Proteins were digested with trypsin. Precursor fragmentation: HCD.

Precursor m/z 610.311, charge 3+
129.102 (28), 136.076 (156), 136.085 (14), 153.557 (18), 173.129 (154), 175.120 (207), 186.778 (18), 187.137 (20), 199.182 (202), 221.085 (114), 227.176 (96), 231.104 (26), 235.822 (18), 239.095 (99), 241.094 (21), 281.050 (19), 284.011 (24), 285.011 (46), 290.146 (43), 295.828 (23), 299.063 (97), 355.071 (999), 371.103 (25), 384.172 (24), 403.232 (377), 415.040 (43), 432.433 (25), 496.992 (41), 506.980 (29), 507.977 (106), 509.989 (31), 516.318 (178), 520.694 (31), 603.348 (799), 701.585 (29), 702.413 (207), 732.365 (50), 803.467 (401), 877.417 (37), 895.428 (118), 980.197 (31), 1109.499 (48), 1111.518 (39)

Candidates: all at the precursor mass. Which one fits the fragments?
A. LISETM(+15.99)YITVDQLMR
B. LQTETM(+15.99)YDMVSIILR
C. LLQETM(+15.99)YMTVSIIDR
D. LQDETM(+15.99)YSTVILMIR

C, which is LLQETM(+15.99)YMTVSIIDR. Match counts for b and y ions: 2 for A, 1 for B, 10 for C and 1 for D.

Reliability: confident, 99%
Matched peaks:
m/z 136.076: Y immonium
m/z 175.120: y1
m/z 199.182: a2
m/z 227.176: b2
m/z 290.146: y2
m/z 403.232: y3
m/z 516.318: y4
m/z 603.348: y5
m/z 702.413: y6
m/z 732.365: b6
m/z 803.467: y7
m/z 877.417: b7-H2O
m/z 895.428: b7
m/z 1109.499: b9-H2O